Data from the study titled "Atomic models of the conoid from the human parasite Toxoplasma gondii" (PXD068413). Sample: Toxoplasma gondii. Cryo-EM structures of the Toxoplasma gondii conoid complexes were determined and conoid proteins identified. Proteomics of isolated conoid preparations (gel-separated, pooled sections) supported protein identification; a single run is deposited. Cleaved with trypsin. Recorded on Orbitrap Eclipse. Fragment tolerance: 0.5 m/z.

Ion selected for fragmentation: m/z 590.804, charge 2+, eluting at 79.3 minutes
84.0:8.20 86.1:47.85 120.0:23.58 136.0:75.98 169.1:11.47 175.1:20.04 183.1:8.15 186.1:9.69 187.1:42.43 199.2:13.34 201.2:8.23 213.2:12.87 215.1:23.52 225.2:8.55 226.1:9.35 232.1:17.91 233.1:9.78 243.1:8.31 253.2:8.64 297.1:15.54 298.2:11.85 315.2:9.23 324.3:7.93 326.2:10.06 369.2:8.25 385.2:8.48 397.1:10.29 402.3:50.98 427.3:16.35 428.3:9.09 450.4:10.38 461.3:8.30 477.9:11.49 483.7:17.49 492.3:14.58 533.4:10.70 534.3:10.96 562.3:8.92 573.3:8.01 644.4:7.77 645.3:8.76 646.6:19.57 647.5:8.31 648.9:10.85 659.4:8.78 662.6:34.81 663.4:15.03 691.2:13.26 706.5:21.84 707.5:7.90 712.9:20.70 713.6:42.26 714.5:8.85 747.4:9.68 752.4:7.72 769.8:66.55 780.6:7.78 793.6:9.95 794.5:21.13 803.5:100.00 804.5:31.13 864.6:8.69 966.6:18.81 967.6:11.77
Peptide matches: {"DVYPDVLFGR": "high"}
Modifications: none
Molecular formula: C55H81N13O16
Monoisotopic mass: 1179.5924 Da
Matched intensity: 47%
Bonds covered: 7 of 9
Source protein: Thioredoxin domain-containing protein (TGME49_258826, S8F409)
Location: 207-216
Measured neutral mass: 1179.593 Da
Assignments: 803.5: y(7), 136.0: Imm-Y, 402.3: y(7) 2+, 86.1: Imm-L/I, 187.1: a(2), 804.5: y(7) isotope, 120.0: Imm-F, 215.1: b(2), 706.5: y(6), 175.1: y(1), 966.6: y(8), 232.1: y(2), 483.7: y(8) 2+, 492.3: y(4), 967.6: y(8) isotope, 533.4: y(9) 2+, 562.3: a(5), 707.5: y(6) isotope